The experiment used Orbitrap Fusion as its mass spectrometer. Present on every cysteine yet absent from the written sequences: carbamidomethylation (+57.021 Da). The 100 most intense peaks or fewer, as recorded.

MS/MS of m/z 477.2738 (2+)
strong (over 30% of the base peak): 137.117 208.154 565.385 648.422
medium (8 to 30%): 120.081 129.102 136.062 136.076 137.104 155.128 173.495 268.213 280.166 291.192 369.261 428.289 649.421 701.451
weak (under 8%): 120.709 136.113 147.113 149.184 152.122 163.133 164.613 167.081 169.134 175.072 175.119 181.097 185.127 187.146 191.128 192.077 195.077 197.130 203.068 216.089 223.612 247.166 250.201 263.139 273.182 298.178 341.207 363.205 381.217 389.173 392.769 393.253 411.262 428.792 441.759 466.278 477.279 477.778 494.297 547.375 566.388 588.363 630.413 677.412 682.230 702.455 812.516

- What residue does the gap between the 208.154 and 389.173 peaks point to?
  The two peaks differ by 181.019; this matches threonine (T) with phosphorylation, residue mass 181.014.

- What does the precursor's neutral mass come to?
  Mass (neutral) 952.533 Da, computed as (m/z − 1.00728) × 2.

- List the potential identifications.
  1) AK(+8)T(ph)PVTLK(+8) - 0.99

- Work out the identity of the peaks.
    137.117 y1-H2O
  155.128 y1
  169.134 int. PV-CO
  191.128 b2-NH3
  197.130 int. PV
  208.154 b2
  250.201 y2-H2O
  268.213 y2
  280.166 int. PVT-H2O
  291.192 b3-H3PO4
  298.178 int. PVT
  369.261 y3
  389.173 b3
  392.769 y7-H3PO4(2+)
  411.262 int. PVTL
  428.289 precursor-H3PO4(2+)
  428.792 precursor-H3PO4(2+) 13C
  441.759 y7(2+)
  477.279 precursor(2+)
  477.778 precursor(2+) 13C
  547.375 y5-H2O
  565.385 y5
  566.388 y5 13C
  588.363 b6-H3PO4
  648.422 y6-H3PO4
  649.421 y6-H3PO4 13C
  701.451 b7-H3PO4
  702.455 b7-H3PO4 13C

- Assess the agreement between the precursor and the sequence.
  Computed m/z 477.2737, giving +0.1 ppm error.